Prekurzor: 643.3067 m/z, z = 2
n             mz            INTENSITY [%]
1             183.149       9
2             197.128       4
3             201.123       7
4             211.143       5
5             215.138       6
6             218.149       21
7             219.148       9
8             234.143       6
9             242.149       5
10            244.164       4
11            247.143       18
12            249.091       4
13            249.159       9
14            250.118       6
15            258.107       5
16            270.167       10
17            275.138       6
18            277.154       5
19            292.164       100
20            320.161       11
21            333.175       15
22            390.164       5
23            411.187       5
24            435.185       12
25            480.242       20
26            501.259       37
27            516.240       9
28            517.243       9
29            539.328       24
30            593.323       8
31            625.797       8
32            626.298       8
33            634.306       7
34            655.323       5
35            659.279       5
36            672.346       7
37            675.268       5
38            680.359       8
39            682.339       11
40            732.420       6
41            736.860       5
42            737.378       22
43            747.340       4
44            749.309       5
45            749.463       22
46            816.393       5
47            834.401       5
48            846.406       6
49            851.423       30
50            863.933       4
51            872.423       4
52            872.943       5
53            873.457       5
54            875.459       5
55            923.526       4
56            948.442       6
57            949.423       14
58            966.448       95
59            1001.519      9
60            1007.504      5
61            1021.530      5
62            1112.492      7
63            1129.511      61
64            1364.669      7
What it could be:
1) [Carbamidomethyl]-VYDNGSLFDAK - 0.80
Peak labels: y2-NH3 201.12, y2 218.15, a2 292.16, b2 320.16, y3 333.18, b3 435.19, y4 480.24, y5 593.32, b6-H2O 675.27, y6 680.36, y7 737.38, y8-NH3 834.40, y8 851.42, y9-H2O 948.44, y9-NH3 949.42, y9 966.45, y10-NH3 1112.49, y10 1129.51

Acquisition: Sample from Phaeodactylum tricornutum. Conditions of this sample: material: cells. The proteins underwent trypsin digestion. The instrument was Q Exactive Plus.